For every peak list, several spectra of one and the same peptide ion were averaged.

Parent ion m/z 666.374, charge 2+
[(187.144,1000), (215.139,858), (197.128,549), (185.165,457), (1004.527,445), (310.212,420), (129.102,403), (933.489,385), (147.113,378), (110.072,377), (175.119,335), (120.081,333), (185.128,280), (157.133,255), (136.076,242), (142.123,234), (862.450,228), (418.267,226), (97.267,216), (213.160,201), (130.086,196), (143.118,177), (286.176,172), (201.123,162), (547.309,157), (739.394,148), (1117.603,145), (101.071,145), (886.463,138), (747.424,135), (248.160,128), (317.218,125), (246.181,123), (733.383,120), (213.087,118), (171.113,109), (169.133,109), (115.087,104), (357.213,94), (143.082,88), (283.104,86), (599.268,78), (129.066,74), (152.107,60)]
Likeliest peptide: ITIAADSIETAVK - almost certain
Modifications: none | Chemical formula: C58H102N14O21 | Explained intensity: 67% | Backbone bonds with an ion: 10 of 12 | From protein: Trigger factor (tig, P0A850) | Position in protein: 17-29 | Order not fixed by the main ion series: I1-T2, S7-I8
Fragment annotation: 147.113 = y1 | 246.181 = y2 | 317.218 = y3 | 418.267 = y4 | 547.309 = y5 | 747.424 = y7 | 862.450 = y8 | 933.489 = y9 | 1004.527 = y10 | 1117.603 = y11 | 215.139 = b2 | 129.102 = y1-H2O | 130.086 = y1-NH3 | 197.128 = b2-H2O | 310.212 = b3-H2O | 187.144 = a2 | 115.087 = int(AA-CO) | 143.082 = int(AA) | 143.118 = int(AV-CO) | 157.133 = int(IA-CO) | 171.113 = int(AV) | 185.128 = int(IA) | 201.123 = int(SI) | 286.176 = int(TIA) | 357.213 = int(TIAA)

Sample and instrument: The sample under study is from Escherichia coli. Peptides were fragmented with HCD.